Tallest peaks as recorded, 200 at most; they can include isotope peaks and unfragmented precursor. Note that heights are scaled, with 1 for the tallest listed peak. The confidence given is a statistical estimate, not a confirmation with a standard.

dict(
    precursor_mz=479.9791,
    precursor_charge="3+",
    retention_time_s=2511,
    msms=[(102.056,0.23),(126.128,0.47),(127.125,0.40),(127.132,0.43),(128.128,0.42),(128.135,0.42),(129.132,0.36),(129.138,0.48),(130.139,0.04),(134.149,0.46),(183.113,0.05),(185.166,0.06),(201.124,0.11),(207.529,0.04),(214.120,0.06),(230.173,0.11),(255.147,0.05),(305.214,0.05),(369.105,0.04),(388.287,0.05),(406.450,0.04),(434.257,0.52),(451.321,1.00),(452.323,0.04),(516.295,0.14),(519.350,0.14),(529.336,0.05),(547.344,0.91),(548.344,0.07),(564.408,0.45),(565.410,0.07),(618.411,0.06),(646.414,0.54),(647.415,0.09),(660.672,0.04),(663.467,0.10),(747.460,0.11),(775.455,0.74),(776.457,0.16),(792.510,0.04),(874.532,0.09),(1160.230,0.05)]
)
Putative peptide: (+304.21)-ELVEVLK(+304.21)
Est. probability: 0.50
Lower-ranked matches: (+304.21)-ELVEVIK(+304.21), 0.50
These differ only by I and L, which have the same mass.
Neutral mass: 1436.915 Da
Annotation, taking the likeliest candidate: 451.321 y1, 564.408 y2, 663.467 y3, 792.510 y4, 434.257 b1, 547.344 b2, 646.414 b3, 775.455 b4, 874.532 b5, 529.336 b2-H2O, 519.350 a2, 618.411 a3, 747.460 a4, 102.056 immonium E, 305.214 whole tag, 126.128 reporter, 127.125 reporter, 127.132 reporter, 128.128 reporter, 128.135 reporter, 129.132 reporter, 129.138 reporter, 130.139 reporter, 134.149 reporter, 452.323 y1 13C, 548.344 b2 13C, 565.410 y2 13C, 647.415 b3 13C, 776.457 b4 13C

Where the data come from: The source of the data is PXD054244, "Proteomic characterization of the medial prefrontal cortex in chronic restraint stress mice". In terms of species, the sample is from Mus musculus. Chronic restraint stress was used to model depression in mice, and proteins of the medial prefrontal cortex were compared between stressed and control mice by TMT-labelled quantitative proteomics. Differential proteins were analysed for functional enrichment, pointing to synaptic function, autophagy and Wnt2b/beta-catenin signalling. Sample details: material: medial prefrontal cortex. Digestion of the proteins employed trypsin. Spectra from Orbitrap Fusion Lumos.